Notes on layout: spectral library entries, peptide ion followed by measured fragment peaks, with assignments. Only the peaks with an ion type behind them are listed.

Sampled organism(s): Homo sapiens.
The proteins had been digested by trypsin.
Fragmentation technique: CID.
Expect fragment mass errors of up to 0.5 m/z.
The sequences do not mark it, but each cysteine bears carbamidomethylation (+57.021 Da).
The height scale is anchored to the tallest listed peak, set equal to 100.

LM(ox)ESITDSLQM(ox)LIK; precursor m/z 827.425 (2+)
BEGIN PEAKS
459.3, 14% [b4-H2O]
477.3, 14% [b4]
520.3, 20% [y4]
562.5, 11% [a5]
572.3, 11% [b5-H2O]
590.3, 16% [b5]
648.5, 19% [y5]
649.5, 11% [y5 M+1]
697.5, 12% [y12 2+]
806.5, 16% [b7]
848.6, 21% [y7]
963.7, 29% [y8]
964.7, 19% [y8 M+1]
1064.7, 100% [y9]
1065.6, 47% [y9 M+1]
1177.8, 20% [y10]
1178.8, 12% [y10 M+1]
1264.8, 22% [y11]
1376.9, 11% [y12-NH3 or b12-H2O]
1393.9, 34% [y12]
1507.9, 19% [b13]
END PEAKS
Est. probability: 0.99